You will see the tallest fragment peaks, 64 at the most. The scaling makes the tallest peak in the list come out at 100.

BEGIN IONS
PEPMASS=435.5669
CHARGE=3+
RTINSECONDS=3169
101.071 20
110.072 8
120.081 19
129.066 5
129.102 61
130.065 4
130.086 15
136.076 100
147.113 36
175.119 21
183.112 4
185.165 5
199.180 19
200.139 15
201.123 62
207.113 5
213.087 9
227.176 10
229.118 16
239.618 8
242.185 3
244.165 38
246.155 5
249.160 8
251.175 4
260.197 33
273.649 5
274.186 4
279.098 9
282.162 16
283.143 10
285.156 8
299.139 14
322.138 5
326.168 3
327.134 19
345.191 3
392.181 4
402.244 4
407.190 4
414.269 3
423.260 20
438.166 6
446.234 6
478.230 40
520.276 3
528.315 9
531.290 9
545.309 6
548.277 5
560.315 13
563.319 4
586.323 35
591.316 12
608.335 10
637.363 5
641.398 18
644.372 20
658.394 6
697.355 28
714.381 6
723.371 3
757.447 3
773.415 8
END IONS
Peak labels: 101.071 [Q immonium]; 129.102 [y1-H2O]; 130.086 [y1-NH3]; 136.076 [Y immonium]; 147.113 [y1]; 183.112 [b2-NH3]; 200.139 [b2]; 201.123 [internal DL-CO]; 229.118 [internal DL]; 239.618 [b4²⁺]; 242.185 [y2-H2O]; 260.197 [y2]; 279.098 [internal YD]; 299.139 [internal YY-CO]; 327.134 [internal YY]; 345.191 [b3-H2O]; 392.181 [internal YDL]; 407.190 [internal KYD]; 423.260 [y3]; 478.230 [b4]; 520.276 [internal KYDL]; 563.319 [a5]; 586.323 [y4]; 591.316 [b5]; 697.355 [y5-NH3]; 714.381 [y5]
Top hit: AKYDLQYYLK
Confidence: 0.99
Modifications: none
Monoisotopic mass: 1303.6812 Da
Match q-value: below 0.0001
Organism: Paracoccus denitrificans

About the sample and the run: The sample material stems from Paracoccus denitrificans SD1. Proteins were cut into peptides with trypsin. Precursors were fragmented using HCD; instrument: Orbitrap Exploris 480.